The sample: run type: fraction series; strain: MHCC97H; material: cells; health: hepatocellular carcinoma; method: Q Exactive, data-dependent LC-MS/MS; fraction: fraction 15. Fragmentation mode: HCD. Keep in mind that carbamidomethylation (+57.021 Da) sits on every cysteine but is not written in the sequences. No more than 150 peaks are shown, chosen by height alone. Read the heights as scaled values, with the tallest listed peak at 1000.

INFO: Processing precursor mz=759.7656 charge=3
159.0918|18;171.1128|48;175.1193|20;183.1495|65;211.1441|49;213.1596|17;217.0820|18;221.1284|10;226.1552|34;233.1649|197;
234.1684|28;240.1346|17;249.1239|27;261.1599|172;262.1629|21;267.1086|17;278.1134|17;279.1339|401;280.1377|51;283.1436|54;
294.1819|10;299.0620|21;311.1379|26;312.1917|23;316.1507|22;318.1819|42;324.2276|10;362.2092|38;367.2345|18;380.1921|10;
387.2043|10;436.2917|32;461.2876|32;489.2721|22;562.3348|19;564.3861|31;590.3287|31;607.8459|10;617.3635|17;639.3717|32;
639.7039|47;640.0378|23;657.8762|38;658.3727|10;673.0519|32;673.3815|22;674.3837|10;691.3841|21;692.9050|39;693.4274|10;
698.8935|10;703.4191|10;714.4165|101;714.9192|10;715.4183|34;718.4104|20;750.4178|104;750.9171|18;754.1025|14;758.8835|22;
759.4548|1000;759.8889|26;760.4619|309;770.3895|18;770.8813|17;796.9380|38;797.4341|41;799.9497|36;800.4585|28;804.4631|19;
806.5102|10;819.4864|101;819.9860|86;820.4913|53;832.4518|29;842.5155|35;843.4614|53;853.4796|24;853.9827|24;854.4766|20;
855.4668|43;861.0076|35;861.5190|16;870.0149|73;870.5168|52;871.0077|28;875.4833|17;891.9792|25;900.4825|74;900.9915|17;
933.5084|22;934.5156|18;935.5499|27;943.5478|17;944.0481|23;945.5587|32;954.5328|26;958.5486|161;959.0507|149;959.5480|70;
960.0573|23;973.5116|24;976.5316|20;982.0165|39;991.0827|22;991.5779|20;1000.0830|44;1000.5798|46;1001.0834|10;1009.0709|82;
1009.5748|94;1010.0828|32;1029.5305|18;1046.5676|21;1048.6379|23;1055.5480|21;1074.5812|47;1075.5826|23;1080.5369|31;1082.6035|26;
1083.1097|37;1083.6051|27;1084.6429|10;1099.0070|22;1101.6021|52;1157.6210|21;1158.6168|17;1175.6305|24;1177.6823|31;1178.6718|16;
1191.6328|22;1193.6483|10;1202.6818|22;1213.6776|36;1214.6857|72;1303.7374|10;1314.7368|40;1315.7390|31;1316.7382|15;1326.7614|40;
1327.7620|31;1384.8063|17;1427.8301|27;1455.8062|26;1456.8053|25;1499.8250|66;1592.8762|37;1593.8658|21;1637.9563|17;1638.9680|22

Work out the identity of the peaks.
279.1339 y2, 233.1649 a2, 261.1599 b2, 958.5486 y16++, 959.0507 y16++ isotope, 714.4165 y6, 1009.5748 y17++ isotope, 1009.0709 y17++, 959.5480 y16++ 2nd isotope, 183.1495 PL-CO internal, 280.1377 y2 isotope, 211.1441 PL internal, 639.7039 y16+++ isotope, 1000.5798 b17++ isotope, 1000.0830 b17++, 797.4341 y13++ isotope, 1326.7614 y11, 796.9380 y13++, 362.2092 b3, 1083.1097 y18++ isotope, 1592.8762 y13, 1213.6776 y10, 842.5155 y7, 715.4183 y6 isotope, 226.1552 KP internal, 436.2917 PKPI internal, 1010.0828 y17++ 2nd isotope, 639.3717 y16+++, 461.2876 PLLH internal, 673.0519 y17+++, 1327.7620 y11 isotope, 590.3287 PLLHQ[Deamidated] internal, 234.1684 a2 isotope, 249.1239 FT internal, 1083.6051 y18++ 2nd isotope, 1455.8062 y12, 1082.6035 y18++, 954.5328 y8-NH3, 1456.8053 y12 isotope, 853.9827 y14++ isotope, 1175.6305 b10-H2O, 853.4796 y14++, 960.0573 y16++ 3rd isotope, 312.1917 TPL internal, 640.0378 y16+++ 2nd isotope, 944.0481 b16++ isotope, 991.0827 b17-H2O++, 489.2721 y4, 673.3815 y17+++ isotope, 933.5084 b8-H2O, 1593.8658 y13 isotope, 262.1629 b2 isotope, 854.4766 y14++ 2nd isotope, 991.5779 b17-H2O++ isotope, 804.4631 b7-H2O, 934.5156 b8-H2O isotope, 943.5478 b16++, 617.3635 y5, 267.1086 HQ[Deamidated] internal, 754.1025 precursor-NH3+++, 324.2276 PLL internal, 294.1819 TPL-H2O internal, 1001.0834 b17++ 2nd isotope, 1084.6429 y9, 1193.6483 b10, 380.1921 LHQ[Deamidated] internal, 221.1284 FT-CO internal

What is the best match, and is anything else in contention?
IFTPLLHQ[Deamidated]IELEKPKPIPY
Certainty: high